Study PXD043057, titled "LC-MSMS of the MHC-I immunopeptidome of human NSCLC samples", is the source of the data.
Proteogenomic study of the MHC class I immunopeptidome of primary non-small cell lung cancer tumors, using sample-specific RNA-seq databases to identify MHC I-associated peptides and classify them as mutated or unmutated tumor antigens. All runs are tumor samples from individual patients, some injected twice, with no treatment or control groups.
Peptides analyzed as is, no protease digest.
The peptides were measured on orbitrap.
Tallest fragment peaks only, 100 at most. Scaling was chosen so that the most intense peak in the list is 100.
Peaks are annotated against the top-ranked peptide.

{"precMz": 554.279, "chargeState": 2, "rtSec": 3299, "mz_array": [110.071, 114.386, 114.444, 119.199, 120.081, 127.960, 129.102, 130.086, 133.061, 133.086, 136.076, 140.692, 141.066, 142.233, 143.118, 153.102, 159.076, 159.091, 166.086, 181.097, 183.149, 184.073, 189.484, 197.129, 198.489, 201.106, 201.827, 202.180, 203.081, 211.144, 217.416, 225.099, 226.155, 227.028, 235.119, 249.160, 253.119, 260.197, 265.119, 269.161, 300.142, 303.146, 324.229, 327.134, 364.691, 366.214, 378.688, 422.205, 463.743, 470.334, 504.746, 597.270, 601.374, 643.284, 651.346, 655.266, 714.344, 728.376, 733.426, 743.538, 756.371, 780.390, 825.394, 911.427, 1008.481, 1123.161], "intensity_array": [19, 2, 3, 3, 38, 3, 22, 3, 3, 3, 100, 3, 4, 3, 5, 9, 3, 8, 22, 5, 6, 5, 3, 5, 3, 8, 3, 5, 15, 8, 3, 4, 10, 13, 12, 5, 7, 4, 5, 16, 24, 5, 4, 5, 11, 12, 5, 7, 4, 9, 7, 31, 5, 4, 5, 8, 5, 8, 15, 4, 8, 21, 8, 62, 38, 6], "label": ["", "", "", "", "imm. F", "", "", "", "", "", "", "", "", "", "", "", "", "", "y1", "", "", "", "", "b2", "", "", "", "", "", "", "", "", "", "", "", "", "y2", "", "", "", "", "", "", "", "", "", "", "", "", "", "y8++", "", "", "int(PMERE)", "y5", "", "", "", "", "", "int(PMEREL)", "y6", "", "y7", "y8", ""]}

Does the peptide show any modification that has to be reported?
Nope.

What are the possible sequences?
VPMERELSF
P(correct): 99%

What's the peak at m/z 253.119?
The m/z 253.119 peak is y2, meaning the last 2 residues (SF), charge 1+.

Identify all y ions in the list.
y1, y2, y5, y6, y7 and y8.